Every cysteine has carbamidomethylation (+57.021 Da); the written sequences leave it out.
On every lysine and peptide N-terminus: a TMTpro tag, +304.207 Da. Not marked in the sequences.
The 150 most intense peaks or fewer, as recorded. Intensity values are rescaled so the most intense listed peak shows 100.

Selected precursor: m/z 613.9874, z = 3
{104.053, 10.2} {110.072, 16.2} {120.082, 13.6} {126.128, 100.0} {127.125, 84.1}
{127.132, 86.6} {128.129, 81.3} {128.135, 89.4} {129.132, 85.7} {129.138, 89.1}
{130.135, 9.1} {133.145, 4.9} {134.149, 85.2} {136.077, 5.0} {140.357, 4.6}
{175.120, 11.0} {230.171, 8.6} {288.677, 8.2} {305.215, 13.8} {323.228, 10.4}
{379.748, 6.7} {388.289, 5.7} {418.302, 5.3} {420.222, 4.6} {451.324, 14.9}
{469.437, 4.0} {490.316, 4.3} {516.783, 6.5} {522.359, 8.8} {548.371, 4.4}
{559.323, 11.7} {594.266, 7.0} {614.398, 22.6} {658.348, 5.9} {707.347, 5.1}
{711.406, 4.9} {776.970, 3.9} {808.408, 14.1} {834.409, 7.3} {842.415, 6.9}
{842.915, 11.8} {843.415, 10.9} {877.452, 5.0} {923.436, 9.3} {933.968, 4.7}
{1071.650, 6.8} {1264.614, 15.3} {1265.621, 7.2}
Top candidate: RDPLMDTLSSMNR - confident, 99%
Modifications: only the fixed ones; Formula: C69[13C]7H131N21[15N]2O25S2; Calculated monoisotopic mass: 1838.9303 Da; Explained intensity: 81%; Bonds covered: 6 of 12; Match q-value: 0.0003
Peak labels: 104.053 imm. M, 126.128 tag reporter, 127.125 tag reporter, 127.132 tag reporter, 128.129 tag reporter, 128.135 tag reporter, 129.132 tag reporter, 129.138 tag reporter, 130.135 tag reporter, 133.145 tag reporter, 134.149 tag reporter, 175.120 y1, 288.677 b2^2+, 305.215 whole tag, 516.783 b6^2+, 559.323 b2-NH3, 594.266 y5, 658.348 b9-H2O^2+, 707.347 y6, 808.408 y7, 923.436 y8, 1264.614 y11, 1265.621 y11 isotope

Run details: The sample material stems from Mus musculus. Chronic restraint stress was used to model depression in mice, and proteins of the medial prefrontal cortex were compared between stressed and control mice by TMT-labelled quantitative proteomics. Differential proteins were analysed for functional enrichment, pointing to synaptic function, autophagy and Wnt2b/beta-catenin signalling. For digestion, trypsin was used. Source instrument: Orbitrap Fusion Lumos.